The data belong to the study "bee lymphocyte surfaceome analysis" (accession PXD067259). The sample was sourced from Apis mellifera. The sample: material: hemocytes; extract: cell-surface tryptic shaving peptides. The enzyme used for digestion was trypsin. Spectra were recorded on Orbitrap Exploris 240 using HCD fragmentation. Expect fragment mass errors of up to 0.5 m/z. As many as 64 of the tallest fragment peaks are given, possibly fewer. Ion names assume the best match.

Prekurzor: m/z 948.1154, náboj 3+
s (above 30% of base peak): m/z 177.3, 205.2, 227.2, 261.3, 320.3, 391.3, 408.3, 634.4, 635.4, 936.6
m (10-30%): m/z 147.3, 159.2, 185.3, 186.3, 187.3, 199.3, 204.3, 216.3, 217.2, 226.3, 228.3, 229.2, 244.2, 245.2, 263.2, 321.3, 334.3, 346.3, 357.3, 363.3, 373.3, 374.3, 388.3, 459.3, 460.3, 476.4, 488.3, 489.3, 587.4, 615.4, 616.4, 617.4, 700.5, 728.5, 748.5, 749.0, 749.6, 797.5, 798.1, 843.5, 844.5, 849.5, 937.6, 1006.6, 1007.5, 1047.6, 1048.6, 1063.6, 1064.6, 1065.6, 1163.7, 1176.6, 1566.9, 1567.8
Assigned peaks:
ion	m/z
y1 +K	147.3
y2 +N	261.3
y3 +F	408.3
y5 +PE	634.4
y6 +N	748.5
y7 +T	849.5
y8 +S	936.6
y9 +Q	1064.6
y10 +V	1163.7
y13(2+) +YGL	749.0
b2 +GF	205.2
b3 +D	320.3
b4 +A	391.3
b14	1566.9
y2-NH3	244.2
y5-NH3	617.4
y9-NH3	1047.6
y14-H2O(2+)	797.5
b4-H2O	373.3
a2	177.3
a5	476.4
y5 M+1	635.4
y8 M+1	937.6
y9-NH3 M+1	1048.6
y9 M+1	1065.6
b14 M+1	1567.8
Rank 1: GFDALGYQEHLDYGLVQSTNPEFNK (confidence 99%)
PTMs: none
Formula: C128H184N32O42
Calculated monoisotopic mass: 2841.3246 Da
Error: -0.1 ppm
Source protein: RNA cytidine acetyltransferase (LOC724656, A0A7M7L5H0)
Location: 325-349
Observed mass: 2841.324 Da
Order not shown by the fragments: G1-F2, L5-D12, Y13-G14, P21-E22